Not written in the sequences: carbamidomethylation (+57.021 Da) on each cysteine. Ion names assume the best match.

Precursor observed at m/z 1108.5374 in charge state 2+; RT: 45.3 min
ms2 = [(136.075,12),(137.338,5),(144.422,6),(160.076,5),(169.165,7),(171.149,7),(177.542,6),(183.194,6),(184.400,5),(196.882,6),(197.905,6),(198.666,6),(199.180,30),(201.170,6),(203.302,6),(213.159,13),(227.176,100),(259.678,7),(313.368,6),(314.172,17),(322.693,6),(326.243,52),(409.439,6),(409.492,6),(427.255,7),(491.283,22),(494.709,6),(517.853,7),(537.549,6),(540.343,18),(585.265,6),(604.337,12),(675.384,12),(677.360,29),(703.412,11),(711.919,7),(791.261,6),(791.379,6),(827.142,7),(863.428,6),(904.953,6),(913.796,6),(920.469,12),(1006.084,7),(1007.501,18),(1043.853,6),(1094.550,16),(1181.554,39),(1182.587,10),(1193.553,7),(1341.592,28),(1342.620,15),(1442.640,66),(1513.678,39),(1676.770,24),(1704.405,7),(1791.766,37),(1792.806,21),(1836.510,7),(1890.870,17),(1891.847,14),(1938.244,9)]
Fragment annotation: y5+ 491.283, y6+ +W 677.360, y7+ +W 863.428, y8+ +G 920.469, y9+ +S 1007.501, y11+ +SS 1181.554, y12+ +C 1341.592, y13+ +T 1442.640, y14+ +A 1513.678, y15+ +Y 1676.770, y16+ +D 1791.766, y17+ +V 1890.870, b2+ +LL 227.176, b3+ +V 326.243, b5+ +VD 540.343, b6+ +Y 703.412, a2+ 199.180, internal LV 213.159, internal VVD 314.172, internal LVVD 427.255, imm. Y 136.075
Suggested sequence: LLVVDYATCSSSGWWGSTVK
Estimated probability: 99%
Calculated monoisotopic mass: 2215.0620 Da
Precursor mass error: -0.8 ppm
Bond coverage: 13 of 19
Protein match: Chymotrypsin-like elastase family member 2B (CELA2B, P08218)
Order not shown by the fragments: G16-K20

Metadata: Source species: Homo sapiens. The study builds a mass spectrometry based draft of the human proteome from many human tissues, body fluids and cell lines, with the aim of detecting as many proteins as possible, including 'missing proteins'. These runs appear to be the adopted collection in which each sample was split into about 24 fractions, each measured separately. Frag. method: HCD.